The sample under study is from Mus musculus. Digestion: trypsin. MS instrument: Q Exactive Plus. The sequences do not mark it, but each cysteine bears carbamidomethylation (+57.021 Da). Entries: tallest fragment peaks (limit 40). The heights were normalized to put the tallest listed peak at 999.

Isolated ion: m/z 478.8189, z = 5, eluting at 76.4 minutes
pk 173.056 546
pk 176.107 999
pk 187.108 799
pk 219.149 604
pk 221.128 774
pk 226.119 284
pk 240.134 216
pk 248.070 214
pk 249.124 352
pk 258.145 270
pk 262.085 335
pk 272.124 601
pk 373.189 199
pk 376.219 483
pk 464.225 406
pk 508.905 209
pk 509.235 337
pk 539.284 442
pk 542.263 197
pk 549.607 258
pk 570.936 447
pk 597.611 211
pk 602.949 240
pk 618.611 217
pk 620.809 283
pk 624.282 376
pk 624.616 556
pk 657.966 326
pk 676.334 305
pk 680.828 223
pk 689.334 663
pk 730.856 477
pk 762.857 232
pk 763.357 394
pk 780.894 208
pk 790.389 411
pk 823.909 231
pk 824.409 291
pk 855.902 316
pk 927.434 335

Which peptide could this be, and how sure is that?
1. GDVFTCSVM[Oxidation]HEALHNHYTQK (99%)

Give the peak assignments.
187.108 is internal SV | 221.128 is internal FT-CO | 689.334 is y11++ | 272.124 is b3 | 624.616 is y15+++ 13C | 173.056 is b2 | 376.219 is y3 | 730.856 is y12-CH4SO++ | 570.936 is y14+++ | 539.284 is y4 | 790.389 is y6 | 464.225 is y7++ | 763.357 is y12++ 13C | 624.282 is y15+++ | 249.124 is internal FT | 509.235 is y12+++ 13C | 927.434 is y7 | 262.085 is internal TC | 657.966 is y16+++ | 855.902 is y14++ | 676.334 is y5 | 824.409 is y14-CH4SO++ 13C | 226.119 is y5+++ | 620.809 is y10++ | 258.145 is y2-NH3 | 762.857 is y12++ | 823.909 is y14-CH4SO++ | 680.828 is y11-NH3++ | 248.070 is internal CS | 508.905 is y12+++

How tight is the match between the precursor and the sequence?
Calculated m/z 478.8189 implies an error of +0.1 ppm.